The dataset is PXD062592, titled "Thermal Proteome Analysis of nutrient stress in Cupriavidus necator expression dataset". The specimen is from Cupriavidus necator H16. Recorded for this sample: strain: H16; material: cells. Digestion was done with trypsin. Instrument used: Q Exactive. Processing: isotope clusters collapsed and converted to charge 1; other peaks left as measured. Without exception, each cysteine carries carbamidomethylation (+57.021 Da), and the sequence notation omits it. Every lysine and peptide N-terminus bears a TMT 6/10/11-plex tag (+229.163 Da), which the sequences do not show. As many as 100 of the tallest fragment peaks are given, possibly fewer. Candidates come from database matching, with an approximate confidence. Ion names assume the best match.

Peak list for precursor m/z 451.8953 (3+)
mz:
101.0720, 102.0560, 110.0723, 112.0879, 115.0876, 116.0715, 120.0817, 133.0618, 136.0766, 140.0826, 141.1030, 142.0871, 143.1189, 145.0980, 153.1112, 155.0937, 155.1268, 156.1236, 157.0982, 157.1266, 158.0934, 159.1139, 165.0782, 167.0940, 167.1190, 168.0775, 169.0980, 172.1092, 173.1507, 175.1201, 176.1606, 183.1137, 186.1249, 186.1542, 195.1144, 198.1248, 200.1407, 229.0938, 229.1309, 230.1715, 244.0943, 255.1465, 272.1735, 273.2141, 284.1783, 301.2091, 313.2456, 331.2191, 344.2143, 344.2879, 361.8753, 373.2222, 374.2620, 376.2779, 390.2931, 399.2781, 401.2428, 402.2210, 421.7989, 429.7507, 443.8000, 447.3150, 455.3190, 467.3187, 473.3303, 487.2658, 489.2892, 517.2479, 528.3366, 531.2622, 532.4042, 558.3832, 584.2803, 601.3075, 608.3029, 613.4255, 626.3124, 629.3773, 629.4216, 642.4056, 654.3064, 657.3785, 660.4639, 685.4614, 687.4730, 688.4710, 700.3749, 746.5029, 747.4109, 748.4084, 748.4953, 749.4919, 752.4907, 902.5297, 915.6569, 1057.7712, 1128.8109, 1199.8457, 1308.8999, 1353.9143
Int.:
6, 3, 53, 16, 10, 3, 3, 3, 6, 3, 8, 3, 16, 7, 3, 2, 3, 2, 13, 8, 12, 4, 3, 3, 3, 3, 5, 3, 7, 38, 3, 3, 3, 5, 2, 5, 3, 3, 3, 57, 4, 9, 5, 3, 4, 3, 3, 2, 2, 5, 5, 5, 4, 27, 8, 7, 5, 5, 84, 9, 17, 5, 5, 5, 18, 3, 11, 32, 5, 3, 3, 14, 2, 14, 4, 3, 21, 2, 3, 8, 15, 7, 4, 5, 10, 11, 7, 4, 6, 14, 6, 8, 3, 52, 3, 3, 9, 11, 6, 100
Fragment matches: {"175.12": "y1 +R", "272.17": "y2 +P", "373.22": "y3 +T", "487.27": "y4 +N", "601.31": "y5 +N", "700.37": "y6 +V", "402.22": "b2 +GD", "517.25": "b3 +D", "654.31": "b4 +H", "158.09": "y1-NH3", "255.15": "y2-NH3", "584.28": "y5-NH3", "626.31": "a4", "110.07": "immonium H", "112.09": "immonium R-NH3", "230.17": "whole tag"}
Matches:
1) GDDHVNNTPR (prob. 99%)
Modified residues: only the fixed ones
Theoretical neutral mass: 1352.6636 Da
Error: +0.4 ppm
Share of listed intensity explained: 30%
Bonds covered: 8 of 9
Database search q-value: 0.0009
Protein: Glutamate--tRNA ligase (gltX, Q0K926)
Measured neutral mass: 1352.664 Da